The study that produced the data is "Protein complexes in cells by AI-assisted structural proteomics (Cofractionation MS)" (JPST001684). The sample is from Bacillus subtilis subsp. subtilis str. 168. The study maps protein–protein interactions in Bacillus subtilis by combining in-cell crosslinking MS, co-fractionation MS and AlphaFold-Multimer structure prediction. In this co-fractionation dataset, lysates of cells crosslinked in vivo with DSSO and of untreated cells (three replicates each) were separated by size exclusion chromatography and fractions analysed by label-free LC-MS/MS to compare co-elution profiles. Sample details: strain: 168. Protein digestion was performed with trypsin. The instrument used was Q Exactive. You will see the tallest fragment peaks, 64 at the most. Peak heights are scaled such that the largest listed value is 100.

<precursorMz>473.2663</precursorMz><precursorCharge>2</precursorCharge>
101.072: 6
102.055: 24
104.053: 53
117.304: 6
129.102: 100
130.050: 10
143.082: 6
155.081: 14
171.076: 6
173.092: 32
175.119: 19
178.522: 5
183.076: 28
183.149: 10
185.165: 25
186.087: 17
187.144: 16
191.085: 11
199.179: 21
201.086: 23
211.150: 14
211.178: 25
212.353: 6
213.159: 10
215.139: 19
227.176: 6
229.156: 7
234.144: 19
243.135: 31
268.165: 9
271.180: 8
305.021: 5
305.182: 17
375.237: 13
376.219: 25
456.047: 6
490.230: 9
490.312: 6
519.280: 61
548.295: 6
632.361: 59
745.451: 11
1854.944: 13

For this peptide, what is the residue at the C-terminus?
K, lysine.

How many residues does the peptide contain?
9 amino acid residues.

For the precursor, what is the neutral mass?
From (m/z − 1.00728) × 2 we get 944.518 Da.

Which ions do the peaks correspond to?
  129.10 y1-H2O
  519.28 y5
  632.36 y6
  173.09 a2
  183.08 b2-H2O
  376.22 y4
  102.06 a1
  201.09 b2
  234.14 y2
  305.18 y3
  745.45 y7

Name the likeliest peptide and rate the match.
1) EAIIE[Methyl]AASK (prob. 0.90)

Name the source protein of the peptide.
2-oxoisovalerate dehydrogenase subunit beta (bfmBAB, P37941), residues 245 to 253.

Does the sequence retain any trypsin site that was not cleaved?
The peptide contains none.

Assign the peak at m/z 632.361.
You are looking at y6 at m/z 632.361, which corresponds to the last 6 residues (IEAASK), charge 1+.